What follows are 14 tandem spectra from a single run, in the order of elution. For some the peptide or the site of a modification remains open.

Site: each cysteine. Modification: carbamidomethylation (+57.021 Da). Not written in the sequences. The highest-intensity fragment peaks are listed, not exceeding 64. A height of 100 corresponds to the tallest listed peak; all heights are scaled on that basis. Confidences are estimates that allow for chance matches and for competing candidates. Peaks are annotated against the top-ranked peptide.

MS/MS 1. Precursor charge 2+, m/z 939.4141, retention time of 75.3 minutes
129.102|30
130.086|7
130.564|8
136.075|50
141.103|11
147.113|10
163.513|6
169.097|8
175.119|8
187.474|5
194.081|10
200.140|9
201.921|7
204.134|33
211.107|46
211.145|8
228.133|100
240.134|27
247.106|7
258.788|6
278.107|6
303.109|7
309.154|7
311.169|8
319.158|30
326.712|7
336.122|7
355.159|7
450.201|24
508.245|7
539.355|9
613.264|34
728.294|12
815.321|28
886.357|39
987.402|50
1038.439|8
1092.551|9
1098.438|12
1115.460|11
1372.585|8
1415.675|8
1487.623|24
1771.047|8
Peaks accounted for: 129.102: y1-18 | 130.086: y1-17 | 136.075: imm. Y | 147.113: y1 | 200.140: a2 | 204.134: y2 | 211.107: b2-17 | 228.133: b2 | 319.158: y3 | 336.122: internal YN[Deamidated]G | 450.201: y4 | 613.264: y5 | 728.294: y6 | 815.321: y7 | 886.357: y8 | 987.402: y9 | 1098.438: y10-17 | 1115.460: y10 | 1372.585: y13 | 1487.623: y14
Sequences that fit:
1. VQYN[Deamidated]GSLQTASDYMDGK: 90%
Formula: C79H120N20O31S; Measured neutral mass: 1876.814 Da

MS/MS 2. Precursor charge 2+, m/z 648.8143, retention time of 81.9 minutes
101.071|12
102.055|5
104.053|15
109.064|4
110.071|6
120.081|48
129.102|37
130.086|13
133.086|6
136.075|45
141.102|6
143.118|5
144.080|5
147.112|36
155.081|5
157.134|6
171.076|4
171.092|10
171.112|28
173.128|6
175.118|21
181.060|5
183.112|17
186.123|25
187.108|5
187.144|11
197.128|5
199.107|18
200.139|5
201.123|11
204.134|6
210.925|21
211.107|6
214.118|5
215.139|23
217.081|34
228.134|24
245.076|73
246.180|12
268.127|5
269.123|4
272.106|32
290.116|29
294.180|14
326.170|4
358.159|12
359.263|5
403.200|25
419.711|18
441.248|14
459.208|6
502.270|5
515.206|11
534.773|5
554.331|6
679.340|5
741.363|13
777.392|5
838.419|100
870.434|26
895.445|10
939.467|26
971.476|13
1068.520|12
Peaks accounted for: 102.055: imm. E | 120.081: imm. F | 175.118: y1 | 217.081: a2 | 245.076: b2 | 269.123: internal PGN | 358.159: b3 | 419.711: y7^2 | 459.208: b4 | 741.363: y6 | 838.419: y7 | 939.467: y8
Sequences that fit:
1. N[Deamidated]EITPGNFTFR: 98%
Formula: C58H85N15O19; Measured neutral mass: 1295.614 Da

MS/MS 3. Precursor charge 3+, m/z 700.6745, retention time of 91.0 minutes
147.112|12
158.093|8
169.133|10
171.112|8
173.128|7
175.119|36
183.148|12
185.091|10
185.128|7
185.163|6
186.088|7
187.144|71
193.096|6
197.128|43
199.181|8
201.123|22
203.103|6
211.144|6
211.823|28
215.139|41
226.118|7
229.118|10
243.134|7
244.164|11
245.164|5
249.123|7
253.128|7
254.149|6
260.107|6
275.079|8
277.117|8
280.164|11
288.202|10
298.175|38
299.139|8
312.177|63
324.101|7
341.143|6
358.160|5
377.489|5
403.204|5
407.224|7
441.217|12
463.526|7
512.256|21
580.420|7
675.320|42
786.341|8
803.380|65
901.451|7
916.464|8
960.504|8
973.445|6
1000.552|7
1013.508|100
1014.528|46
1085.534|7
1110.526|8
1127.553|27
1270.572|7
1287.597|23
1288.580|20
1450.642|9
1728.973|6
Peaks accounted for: 158.093: y1-17 | 171.112: internal IG | 175.119: y1 | 183.148: internal PI-28 | 185.091: internal TT-18 | 187.144: a2 | 197.128: b2-18 | 203.103: internal TT | 211.144: internal PI | 215.139: b2 | 275.079: internal CN | 298.175: b3-18 | 312.177: y2 | 324.101: internal YC | 441.217: y3 | 512.256: y4 | 675.320: y5 | 786.341: y6-17 | 803.380: y6 | 916.464: y7 | 1013.508: y8 | 1014.528: y8 13C | 1110.526: y9-17 | 1127.553: y9 | 1270.572: y10-17 | 1287.597: y10 | 1288.580: y10 13C | 1450.642: y11
Sequences that fit:
1. ITTIGYYCNPIQYAEHR isolated at M+1: 99%
Formula: C94H139N25O28S; Measured neutral mass: 2099.002 Da (M+1 peak)

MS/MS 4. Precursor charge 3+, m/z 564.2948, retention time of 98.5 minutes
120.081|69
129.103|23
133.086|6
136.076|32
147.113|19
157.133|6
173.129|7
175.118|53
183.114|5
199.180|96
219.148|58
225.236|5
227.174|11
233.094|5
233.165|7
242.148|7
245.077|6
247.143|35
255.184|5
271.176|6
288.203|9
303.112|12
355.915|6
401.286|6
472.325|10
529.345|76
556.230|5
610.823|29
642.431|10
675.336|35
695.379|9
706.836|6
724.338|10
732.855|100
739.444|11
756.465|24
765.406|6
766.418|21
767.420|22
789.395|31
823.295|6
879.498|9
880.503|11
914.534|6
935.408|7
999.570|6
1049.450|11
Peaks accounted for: 175.118: y1 | 199.180: a2 | 227.174: b2 | 242.148: internal IGA | 245.077: internal DE | 271.176: y2-17 | 288.203: y2 | 401.286: y3 | 472.325: y4 | 529.345: y5 | 610.823: y12^2 | 642.431: y6 | 675.336: y13^2 | 732.855: y14^2 | 739.444: y7-17 | 756.465: y7 | 789.395: y15^2 | 935.408: b9 | 1049.450: b10
Sequences that fit:
1. LLDEAQAGDNIGALLR plus a sodium ion in place of a proton (+21.982 Da), site not determined: 90%
Measured neutral mass: 1689.863 Da

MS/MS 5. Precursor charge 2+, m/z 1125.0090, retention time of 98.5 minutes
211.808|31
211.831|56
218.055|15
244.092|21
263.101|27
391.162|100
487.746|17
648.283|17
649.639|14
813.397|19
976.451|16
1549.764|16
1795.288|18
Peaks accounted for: 244.092: internal DQ | 263.101: b2 | 391.162: b3 | 813.397: y7 | 976.451: y8
Sequences that fit:
1. FDQITQDFYNYSYVDTTK isolated at M+1: 60%
Measured neutral mass: 2248.003 Da (M+1 peak)

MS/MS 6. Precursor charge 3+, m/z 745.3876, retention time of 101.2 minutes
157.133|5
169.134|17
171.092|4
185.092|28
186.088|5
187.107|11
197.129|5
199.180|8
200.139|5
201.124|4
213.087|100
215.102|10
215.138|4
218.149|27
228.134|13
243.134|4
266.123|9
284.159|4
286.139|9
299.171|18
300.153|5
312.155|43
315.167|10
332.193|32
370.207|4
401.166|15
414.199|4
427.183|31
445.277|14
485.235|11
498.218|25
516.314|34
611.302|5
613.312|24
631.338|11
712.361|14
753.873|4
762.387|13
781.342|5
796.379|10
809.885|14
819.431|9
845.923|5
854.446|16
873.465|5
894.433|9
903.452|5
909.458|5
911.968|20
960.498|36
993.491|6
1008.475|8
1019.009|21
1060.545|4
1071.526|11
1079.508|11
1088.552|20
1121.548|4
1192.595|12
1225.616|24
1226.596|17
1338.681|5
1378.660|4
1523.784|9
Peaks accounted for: 169.134: a2 | 185.092: internal PD-28 | 186.088: internal NA | 187.107: internal DV-28 | 197.129: b2 | 200.139: y2-18 | 201.124: y2-17 | 213.087: internal PD | 215.102: internal DV | 215.138: internal EL-28 | 218.149: y2 | 228.134: internal IN | 243.134: internal EL | 266.123: internal HQ | 284.159: a3 | 286.139: internal VDA | 299.171: internal AIN | 300.153: internal DAI | 312.155: b3 | 315.167: y3-17 | 332.193: y3 | 370.207: internal AINA | 401.166: internal DVDA | 414.199: internal DAIN | 427.183: internal PDVD | 445.277: y4 | 498.218: internal PDVDA | 516.314: y5 | 611.302: internal PDVDAI | 613.312: y11^2 | 631.338: y6 | 753.873: y14-17^2 | 762.387: y14^2 | 854.446: y16^2 | 873.465: y8 | 903.452: y17-17^2 | 911.968: y17^2 | 960.498: y9 | 1019.009: y19^2 | 1071.526: y10-17 | 1088.552: y10 | 1225.616: y11 | 1338.681: y12 | 1523.784: y14
Sequences that fit:
1. VPDVDAINALHQSELDALNAK isolated at M+1: 75%
2. VPDVDAINALHQSELDAINAK isolated at M+1: 25%
Measured neutral mass: 2233.141 Da (M+1 peak)

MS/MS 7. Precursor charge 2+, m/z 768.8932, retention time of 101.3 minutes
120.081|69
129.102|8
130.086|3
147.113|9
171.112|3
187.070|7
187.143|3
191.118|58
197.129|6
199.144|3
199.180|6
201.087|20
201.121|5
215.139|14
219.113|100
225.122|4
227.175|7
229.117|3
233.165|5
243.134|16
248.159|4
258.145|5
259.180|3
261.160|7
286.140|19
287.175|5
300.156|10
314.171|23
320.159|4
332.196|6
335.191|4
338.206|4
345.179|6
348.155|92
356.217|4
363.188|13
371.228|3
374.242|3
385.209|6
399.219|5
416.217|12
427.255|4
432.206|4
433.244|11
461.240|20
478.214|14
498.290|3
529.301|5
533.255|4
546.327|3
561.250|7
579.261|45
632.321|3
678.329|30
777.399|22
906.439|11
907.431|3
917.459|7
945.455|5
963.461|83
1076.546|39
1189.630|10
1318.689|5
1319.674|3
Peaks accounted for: 120.081: imm. F | 129.102: y1-18 | 130.086: y1-17 | 147.113: y1 | 171.112: internal LG | 187.070: internal GE | 191.118: a2 | 199.144: internal VV | 199.180: internal LL-28 | 201.087: internal AE | 201.121: internal VT | 215.139: internal EL-28 | 219.113: b2 | 225.122: internal EL-18 | 227.175: internal LL | 229.117: internal EV | 243.134: internal EL | 248.159: y2 | 286.140: internal GEV | 300.156: internal LGE | 314.171: internal AEL | 320.159: a3 | 338.206: internal ELL-18 | 345.179: y3-18 | 348.155: b3 | 356.217: internal ELL | 363.188: y3 | 385.209: internal GEVV | 399.219: internal LGEV | 427.255: internal AELL | 433.244: a4 | 461.240: b4 | 478.214: y4 | 561.250: y5-18 | 579.261: y5 | 678.329: y6 | 777.399: y7 | 906.439: y8 | 907.431: y8 13C | 945.455: y9-18 | 963.461: y9 | 1076.546: y10 | 1189.630: y11
Sequences that fit:
1. FAELLGEVVTDS[Formyl]TK: 75%
2. FAELLGEVVTDST[Formyl]K: 15%
Measured neutral mass: 1535.772 Da

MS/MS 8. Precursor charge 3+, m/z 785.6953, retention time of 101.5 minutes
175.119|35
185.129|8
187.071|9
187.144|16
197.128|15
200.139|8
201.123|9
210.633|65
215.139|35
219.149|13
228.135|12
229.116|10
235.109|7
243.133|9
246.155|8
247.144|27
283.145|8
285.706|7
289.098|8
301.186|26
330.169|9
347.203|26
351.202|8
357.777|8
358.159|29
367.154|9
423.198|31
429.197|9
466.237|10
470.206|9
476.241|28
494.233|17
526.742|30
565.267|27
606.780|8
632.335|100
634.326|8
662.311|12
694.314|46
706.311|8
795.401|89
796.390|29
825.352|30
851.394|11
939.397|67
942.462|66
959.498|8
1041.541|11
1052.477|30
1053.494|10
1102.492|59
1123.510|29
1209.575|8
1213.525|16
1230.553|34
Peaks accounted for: 175.119: y1 | 185.129: internal LA | 187.071: b2 | 200.139: internal NL-28 | 201.123: internal VE-28 | 228.135: internal NL | 229.116: internal VE | 246.155: y2 | 289.098: internal QC | 330.169: internal VET | 347.203: y3 | 423.198: b4 | 466.237: a5 | 470.206: b9^2 | 476.241: y4 | 494.233: b5 | 526.742: b10^2 | 565.267: b6 | 606.780: y10-18^2 | 632.335: y6 | 694.314: b7 | 706.311: b13^2 | 795.401: y7 | 825.352: b8 | 939.397: b9 | 942.462: y8 | 1052.477: b10 | 1053.494: b10 13C | 1102.492: y9 | 1123.510: b11 | 1213.525: y10-17 | 1230.553: y10
Sequences that fit:
1. ADVHAAEMNLAQCFYGVETAR isolated at M+2: 99%
Formula: C100H153N29O33S2; Measured neutral mass: 2354.064 Da (M+2 peak)

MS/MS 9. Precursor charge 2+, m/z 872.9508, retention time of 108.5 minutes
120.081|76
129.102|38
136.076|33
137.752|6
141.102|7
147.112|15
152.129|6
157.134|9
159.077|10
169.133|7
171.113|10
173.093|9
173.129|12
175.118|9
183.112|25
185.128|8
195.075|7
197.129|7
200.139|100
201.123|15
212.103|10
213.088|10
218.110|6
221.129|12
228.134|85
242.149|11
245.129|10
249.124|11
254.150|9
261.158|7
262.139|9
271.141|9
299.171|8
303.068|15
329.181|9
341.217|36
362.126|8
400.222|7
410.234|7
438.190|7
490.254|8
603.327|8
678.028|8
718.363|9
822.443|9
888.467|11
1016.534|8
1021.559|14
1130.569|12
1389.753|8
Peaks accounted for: 129.102: y1-18 | 147.112: y1 | 200.139: a2 | 228.134: b2 | 262.139: y2 | 299.171: internal QAV | 341.217: b3 | 490.254: y4 | 603.327: y5 | 718.363: y6 | 888.467: y8 | 1016.534: y9 | 1130.569: y10
Sequences that fit:
1. NIIMAANQAVDLVEDK isolated at M+1: 99%
Formula: C74H126N20O26S; Measured neutral mass: 1743.887 Da (M+1 peak)

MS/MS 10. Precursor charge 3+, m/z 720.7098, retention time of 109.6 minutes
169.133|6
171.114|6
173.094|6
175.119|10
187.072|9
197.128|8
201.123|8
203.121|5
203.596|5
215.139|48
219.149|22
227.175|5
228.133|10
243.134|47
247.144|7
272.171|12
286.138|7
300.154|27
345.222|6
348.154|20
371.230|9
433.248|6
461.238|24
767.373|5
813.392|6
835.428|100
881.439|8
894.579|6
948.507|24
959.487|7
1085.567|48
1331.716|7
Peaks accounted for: 171.114: internal GI | 175.119: y1 | 187.072: internal EG | 215.139: a2 | 219.149: internal FV-28 | 228.133: internal LN | 243.134: b2 | 247.144: internal FV | 286.138: internal EGV | 300.154: b3 | 345.222: y3 | 767.373: y13^2 | 835.428: y7 | 948.507: y8 | 1085.567: y9 | 1331.716: y11
Sequences that fit:
1. LEGVLNSDFVHLPYTEGIR isolated at M+1: 95%
Formula: C98H151N25O30; Measured neutral mass: 2159.108 Da (M+1 peak)

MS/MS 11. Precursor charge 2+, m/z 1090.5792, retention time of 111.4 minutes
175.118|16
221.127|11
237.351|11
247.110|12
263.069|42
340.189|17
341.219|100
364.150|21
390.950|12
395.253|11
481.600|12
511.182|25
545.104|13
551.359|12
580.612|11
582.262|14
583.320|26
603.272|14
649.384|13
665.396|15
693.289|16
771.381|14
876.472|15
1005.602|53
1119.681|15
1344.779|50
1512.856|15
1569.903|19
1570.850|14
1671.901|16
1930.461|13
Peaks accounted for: 221.127: a2 | 247.110: internal M[Oxidation]V | 263.069: internal DM[Oxidation] | 340.189: internal PEL | 341.219: y3 | 364.150: b3 | 511.182: b4 | 551.359: internal PVILGA | 583.320: y6 | 603.272: b6-64 | 649.384: internal PELPVI | 1005.602: y10 | 1344.779: y13 | 1512.856: y15 | 1569.903: y16
Sequences that fit:
1. TFDM[Oxidation]VGPAPELPVILGANPPK isolated at M+1: 90%
Formula: C100H159N23O29S; Measured neutral mass: 2179.144 Da (M+1 peak)

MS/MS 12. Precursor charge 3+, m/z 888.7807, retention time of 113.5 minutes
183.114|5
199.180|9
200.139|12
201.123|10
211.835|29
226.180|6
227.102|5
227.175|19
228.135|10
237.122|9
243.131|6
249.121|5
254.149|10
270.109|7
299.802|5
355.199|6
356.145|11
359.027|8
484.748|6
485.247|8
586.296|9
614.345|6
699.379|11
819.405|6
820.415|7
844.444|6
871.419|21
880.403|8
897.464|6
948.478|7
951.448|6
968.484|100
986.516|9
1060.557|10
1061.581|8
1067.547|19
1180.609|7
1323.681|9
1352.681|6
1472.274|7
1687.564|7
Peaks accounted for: 183.114: internal VT-18 | 200.139: a2 | 201.123: internal VT | 227.102: internal PE | 228.135: b2 | 243.131: y3^2 | 249.121: internal TF | 254.149: internal VPG | 270.109: internal PGD | 356.145: internal PEE | 484.748: y8^2 | 485.247: y3 | 586.296: y4 | 699.379: y5 | 871.419: y7 | 951.448: b9-17 | 968.484: b9 | 1067.547: y9 | 1180.609: y10 | 1352.681: y12
Sequences that fit:
1. NLPEEVTQGTLEGDIVPGDITFYR isolated at M+1: 90%
Formula: C118H183N29O41; Measured neutral mass: 2663.320 Da (M+1 peak)

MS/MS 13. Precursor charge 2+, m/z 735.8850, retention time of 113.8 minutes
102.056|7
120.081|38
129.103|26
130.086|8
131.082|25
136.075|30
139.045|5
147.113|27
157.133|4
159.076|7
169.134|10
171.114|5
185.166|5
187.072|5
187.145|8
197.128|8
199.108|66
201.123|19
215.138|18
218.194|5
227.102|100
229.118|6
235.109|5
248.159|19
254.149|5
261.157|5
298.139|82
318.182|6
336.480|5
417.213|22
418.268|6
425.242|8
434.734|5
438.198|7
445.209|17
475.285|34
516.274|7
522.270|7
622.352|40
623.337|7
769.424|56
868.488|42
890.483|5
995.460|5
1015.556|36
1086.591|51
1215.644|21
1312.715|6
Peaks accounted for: 102.056: imm. E | 120.081: imm. F | 129.103: y1-18 | 130.086: y1-17 | 131.082: a2 | 147.113: y1 | 159.076: b2 | 171.114: internal GL | 187.145: internal LT-28 | 197.128: internal LT-18 | 199.108: internal PE-28 | 215.138: internal LT | 227.102: internal PE | 248.159: y2 | 298.139: internal APE | 318.182: internal AFV | 418.268: y4 | 438.198: b5-18 | 445.209: internal PEAF | 475.285: y5 | 622.352: y6 | 769.424: y7 | 868.488: y8 | 1015.556: y9 | 1086.591: y10 | 1215.644: y11
Sequences that fit:
1. SAPEAFVFFGGLTK: 99%
Formula: C71H103N15O19; Measured neutral mass: 1469.755 Da

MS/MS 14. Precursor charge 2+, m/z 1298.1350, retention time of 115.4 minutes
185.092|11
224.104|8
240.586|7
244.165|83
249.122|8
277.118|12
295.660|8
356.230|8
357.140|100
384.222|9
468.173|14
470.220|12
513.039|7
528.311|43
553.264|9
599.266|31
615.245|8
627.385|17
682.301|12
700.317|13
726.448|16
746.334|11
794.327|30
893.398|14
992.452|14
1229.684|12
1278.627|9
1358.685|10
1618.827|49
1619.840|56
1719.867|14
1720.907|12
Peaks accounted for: 185.092: internal PS | 244.165: y2 | 249.122: a2 | 277.118: b2 | 357.140: internal PSGD | 470.220: internal PSGDL | 528.311: y6 | 599.266: internal PSGDLE | 615.245: b6-18 | 627.385: y7 | 726.448: y8 | 746.334: b7 | 794.327: internal PYEFEQ | 1229.684: y12 | 1618.827: y15 | 1619.840: y15 13C | 1719.867: y16
Sequences that fit:
1. FEPSGDLETPYEFEQVVVGGAVPK isolated at M+1: 90%
Formula: C119H176N26O39; Measured neutral mass: 2594.255 Da (M+1 peak)

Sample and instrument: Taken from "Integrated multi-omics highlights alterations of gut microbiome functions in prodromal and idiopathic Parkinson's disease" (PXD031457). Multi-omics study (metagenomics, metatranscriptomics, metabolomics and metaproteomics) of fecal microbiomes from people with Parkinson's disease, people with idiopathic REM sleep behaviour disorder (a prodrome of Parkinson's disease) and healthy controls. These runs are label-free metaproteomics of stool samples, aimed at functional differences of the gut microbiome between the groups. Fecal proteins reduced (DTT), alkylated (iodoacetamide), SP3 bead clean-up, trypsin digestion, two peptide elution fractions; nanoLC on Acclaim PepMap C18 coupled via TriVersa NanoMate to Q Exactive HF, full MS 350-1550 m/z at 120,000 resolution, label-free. Conditions of this sample: organism: human gut metagenome; material: feces. Peptides were generated by digestion with trypsin. These spectra were measured on Q Exactive HF.